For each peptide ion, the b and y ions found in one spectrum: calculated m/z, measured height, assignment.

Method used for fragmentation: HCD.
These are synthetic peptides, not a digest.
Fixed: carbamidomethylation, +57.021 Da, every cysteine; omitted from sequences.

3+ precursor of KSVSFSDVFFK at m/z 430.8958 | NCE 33
147.113|75 y1
294.181|100 y2
315.203|18 b3
402.235|43 b4
441.250|86 y3
540.318|45 y4
549.303|30 b5
636.335|6 b6
655.345|34 y5
742.377|30 y6
751.362|32 b7

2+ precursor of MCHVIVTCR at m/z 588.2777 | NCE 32
175.119|7 y1
292.078|9 b2
335.150|3 y2
429.137|45 b3
436.197|14 y3
442.742|53 y7++
522.758|19 y8++
528.206|16 b4
535.266|31 y4
641.290|6 b5
648.350|100 y5
740.358|2 b6
747.418|62 y6
841.406|1 b7
884.477|35 y7
1044.508|4 y8

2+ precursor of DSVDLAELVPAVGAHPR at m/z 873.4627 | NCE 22
203.066|1 b2
272.172|8 y2
302.135|2 b3
409.231|4 y3
417.162|6 b4
480.268|1 y4
530.246|8 b5
537.289|10 y5
573.325|1 y11++
601.283|8 b6
608.844|2 y12++
636.358|2 y6
665.385|4 y13++
707.395|2 y7
722.899|4 y14++
730.325|12 b7
772.433|2 y15++
804.448|100 y8
815.949|4 y16++
843.409|21 b8
903.516|27 y9
942.478|25 b9
1016.600|16 y10
1145.643|15 y11
1209.636|1 b12
1216.680|13 y12
1329.764|1 y13
1337.695|1 b14
1444.791|1 y14

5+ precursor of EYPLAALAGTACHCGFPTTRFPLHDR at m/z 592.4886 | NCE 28
175.119|12 y1
293.113|14 b2
390.166|2 b3
413.891|13 y10+++
521.283|3 y8++
535.265|2 y13+++
571.807|6 y9++
574.287|11 b5
580.951|7 y14+++
620.333|46 y10++
634.295|11 y15+++
645.324|18 b6
657.974|15 y16+++
691.656|19 y17+++
693.867|3 y11++
710.663|100 y18+++
722.378|12 y12++
734.342|98 y19+++
758.408|7 b7
772.037|23 y20+++
784.410|4 y6
795.716|14 y21+++
802.394|12 y13++
819.395|27 y22+++
870.923|5 y14++
950.938|3 y15++
1065.491|4 y18++

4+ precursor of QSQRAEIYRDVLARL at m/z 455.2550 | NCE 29
132.102|8 y1
216.098|4 b2
236.666|2 y4++
288.203|3 y2
359.240|35 y3
373.561|1 y9+++
378.200|3 b9+++
421.764|5 y7++
472.324|21 y4
492.288|45 y12+++
503.296|97 y8++
510.939|1 b13+++
534.974|35 y13+++
559.838|100 y9++
562.973|1 b14+++
563.985|91 y14+++
566.797|2 b9++
571.295|1 b5
571.393|8 y5
624.359|26 y10++
659.878|17 y11++
686.420|5 y6

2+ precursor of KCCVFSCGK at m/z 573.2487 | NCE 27
147.113|31 y1
204.134|18 y2
289.133|9 b2
349.171|19 y6++
364.165|9 y3
451.197|19 y4
509.201|23 y8++
548.232|6 b4
598.265|31 y5
697.334|21 y6
857.364|54 y7
942.363|7 b7
999.385|8 b8
1017.395|100 y8

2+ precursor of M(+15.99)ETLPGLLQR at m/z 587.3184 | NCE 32
175.119|3 y1
277.085|25 b2
303.178|2 y2
342.214|9 y6++
378.133|17 b3
398.756|1 y7++
416.262|4 y3
491.217|1 b4
529.346|1 y4
586.367|5 y5
683.420|100 y6
796.504|17 y7
897.552|23 y8
1026.594|4 y9

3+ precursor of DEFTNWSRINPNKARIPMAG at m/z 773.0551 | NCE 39
147.076|10 y2
245.077|100 b2
278.117|6 y3
375.170|17 y4
392.145|9 b3
493.193|4 b4
527.795|3 y10++
644.355|9 y6
715.392|27 y7
719.409|6 y13++
762.925|21 y14++
843.487|18 y8
855.965|26 y15++
912.986|28 y16++
915.456|4 b15++
957.530|12 y9
963.510|34 y17++
1020.524|5 b17++
1037.044|14 y18++
1054.583|31 y10
1168.625|8 y11
1281.710|5 y12

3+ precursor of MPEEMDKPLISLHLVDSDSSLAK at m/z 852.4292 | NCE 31
147.113|43 y1
218.150|58 y2
229.101|19 b2
331.234|18 y3
358.143|46 b3
418.266|12 y4
487.186|52 b4
505.298|45 y5
536.246|2 b9++
586.301|49 y11++
592.788|2 b10++
618.226|13 b5
620.325|7 y6
636.304|5 b11++
642.843|4 y12++
686.359|8 y13++
692.846|2 b12++
707.357|42 y7
733.253|32 b6
742.901|6 y14++
761.376|34 b13++
817.918|20 b14++
822.384|54 y8
847.970|41 y16++
861.348|20 b7
867.452|10 b15++
912.017|24 y17++
921.452|100 y9
924.965|7 b16++
968.481|3 b17++
969.531|15 y18++
1025.995|10 b18++
1034.536|76 y10
1035.051|18 y19++
1069.511|4 b19++
1071.485|5 b9
1099.572|17 y20++
1113.027|6 b20++
1164.094|12 y21++
1169.569|2 b21++
1171.595|39 y11
1184.569|9 b10
1212.620|8 y22++
1271.601|7 b11
1284.679|6 y12
1371.711|20 y13
1384.685|12 b12
1484.796|4 y14
1521.744|3 b13
1597.880|1 y15
1694.932|15 y16

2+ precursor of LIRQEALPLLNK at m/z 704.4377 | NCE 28
147.113|18 y1
227.175|2 b2
261.156|61 y2
374.240|26 y3
383.277|6 b3
412.753|7 b7++
461.279|32 b8++
487.324|2 y4
511.335|1 b4
517.821|17 b9++
574.364|6 b10++
584.377|57 y5
591.354|3 y10++
631.385|2 b11++
640.378|8 b5
647.896|1 y11++
697.461|6 y6
711.415|14 b6
768.498|5 y7
824.499|100 b7
921.552|3 b8
1025.599|3 y9
1034.636|48 b9
1147.720|48 b10
1181.700|1 y10
1261.763|17 b11

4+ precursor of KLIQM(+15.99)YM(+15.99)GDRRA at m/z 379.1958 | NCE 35
201.632|100 y3++
242.186|27 b2
246.156|8 y2
259.146|4 y4++
287.656|57 y5++
295.473|7 y7+++
355.270|61 b3
361.174|60 y6++
402.257|36 y3
442.706|86 y7++
483.329|18 b4
574.306|3 y5
630.364|2 b5

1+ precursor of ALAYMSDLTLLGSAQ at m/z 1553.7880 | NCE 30
147.076|26 y1
218.114|23 y2
256.166|86 b3
362.167|23 y4
419.229|55 b4
475.251|42 y5
550.269|90 b5
637.301|27 b6
689.383|30 y7
752.328|100 b7
865.412|92 b8
966.460|68 b9
1079.544|34 b10

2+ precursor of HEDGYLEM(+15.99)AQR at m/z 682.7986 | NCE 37
175.119|37 y1
267.109|100 b2
303.178|6 y2
374.215|12 y3
382.136|17 b3
439.157|5 b4
521.250|11 y4
602.221|15 b5
650.293|6 y5
715.305|9 b6
763.377|11 y6
844.347|9 b7
983.461|13 y8
1098.488|19 y9
1227.531|14 y10

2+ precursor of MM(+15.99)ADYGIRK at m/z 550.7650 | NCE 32
147.113|33 y1
279.083|39 b2
303.214|7 y2
318.695|3 y5++
350.120|9 b3
376.208|2 y6++
411.727|6 y7++
416.298|3 y3
465.147|9 b4
473.319|24 y4
477.712|1 b8++
485.245|29 y8++
636.383|69 y5
685.232|1 b6
751.410|35 y6
822.447|100 y7
969.482|10 y8